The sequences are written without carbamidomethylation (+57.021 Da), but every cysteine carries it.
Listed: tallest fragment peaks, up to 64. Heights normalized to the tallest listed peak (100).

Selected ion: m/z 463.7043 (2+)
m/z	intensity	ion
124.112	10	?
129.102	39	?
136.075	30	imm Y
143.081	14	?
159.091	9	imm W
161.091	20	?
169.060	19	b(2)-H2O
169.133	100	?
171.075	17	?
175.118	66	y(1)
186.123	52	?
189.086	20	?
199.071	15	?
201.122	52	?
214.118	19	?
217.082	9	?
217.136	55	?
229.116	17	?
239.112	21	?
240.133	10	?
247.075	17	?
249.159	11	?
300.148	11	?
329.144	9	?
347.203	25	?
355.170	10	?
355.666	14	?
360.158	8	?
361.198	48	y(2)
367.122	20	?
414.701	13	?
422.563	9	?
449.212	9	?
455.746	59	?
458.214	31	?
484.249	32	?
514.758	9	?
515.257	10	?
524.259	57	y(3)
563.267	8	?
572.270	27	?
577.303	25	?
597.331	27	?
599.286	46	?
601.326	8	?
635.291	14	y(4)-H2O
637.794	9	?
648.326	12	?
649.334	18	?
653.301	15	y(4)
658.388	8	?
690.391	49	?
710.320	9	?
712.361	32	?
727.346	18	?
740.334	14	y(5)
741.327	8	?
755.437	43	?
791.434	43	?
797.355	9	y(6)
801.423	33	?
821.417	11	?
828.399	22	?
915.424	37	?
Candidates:
1. EGSEYWR: 99%
Formula: C41H55N11O14
Theoretical neutral mass: 925.3930 Da
Precursor error: +1.1 ppm
Protein match: Probable protein disulfide-isomerase A4 (C14B9.2, P34329)
Location: 398-404
Organism: Caenorhabditis elegans
Measured neutral mass: 925.394 Da
Order not fixed by the main ion series: none

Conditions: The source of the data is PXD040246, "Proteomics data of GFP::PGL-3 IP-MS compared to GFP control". The analysed material came from Caenorhabditis elegans. Protease for the digest: trypsin. Fragmentation: HCD; instrument: Orbitrap Exploris 480.